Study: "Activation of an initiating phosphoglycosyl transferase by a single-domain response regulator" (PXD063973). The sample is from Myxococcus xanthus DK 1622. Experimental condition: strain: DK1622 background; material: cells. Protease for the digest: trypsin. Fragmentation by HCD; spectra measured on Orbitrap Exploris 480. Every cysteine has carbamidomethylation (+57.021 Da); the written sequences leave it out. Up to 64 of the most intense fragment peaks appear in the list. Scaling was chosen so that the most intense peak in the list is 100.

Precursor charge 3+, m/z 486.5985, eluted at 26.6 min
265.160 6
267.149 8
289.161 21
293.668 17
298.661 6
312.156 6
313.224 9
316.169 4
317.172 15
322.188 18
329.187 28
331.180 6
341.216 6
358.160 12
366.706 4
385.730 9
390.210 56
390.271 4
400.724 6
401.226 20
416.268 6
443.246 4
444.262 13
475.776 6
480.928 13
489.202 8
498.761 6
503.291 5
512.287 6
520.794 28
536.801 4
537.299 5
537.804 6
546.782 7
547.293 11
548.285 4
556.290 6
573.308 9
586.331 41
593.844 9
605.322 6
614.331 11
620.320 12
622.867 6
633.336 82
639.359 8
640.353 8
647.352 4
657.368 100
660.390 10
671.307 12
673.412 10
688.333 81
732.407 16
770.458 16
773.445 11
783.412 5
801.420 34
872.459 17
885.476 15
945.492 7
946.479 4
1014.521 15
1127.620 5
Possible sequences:
1. KAMLEDIAT[Dehydrated]LTGGR	90%
Modified residues: dehydration on T9
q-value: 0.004
From protein: Chaperonin GroEL 2 (groEL2, Q1D2S1)
Residues: 285-298
Organism: Myxococcus xanthus
Measured neutral mass: 1456.774 Da
Residues the ladder does not order: K1-M3, G12-R14
Peak assignments:
289.161,y3
390.210,y4
503.291,y5
586.331,y6
293.668,y6++
657.368,y7
329.187,y7++
770.458,y8
385.730,y8++
885.476,y9
443.246,y9++
1014.521,y10
1127.620,y11
331.180,b3
444.262,b4
573.308,b5
688.333,b6
801.420,b7
872.459,b8
639.359,y7-H2O
498.761,y10-H2O++
556.290,b5-NH3
671.307,b6-NH3
783.412,b7-H2O
605.322,b12-NH3++
633.336,b13-H2O++
416.268,a4
480.928,precursor-NH3+++
316.169,int AML
358.160,int LED
489.202,int MLED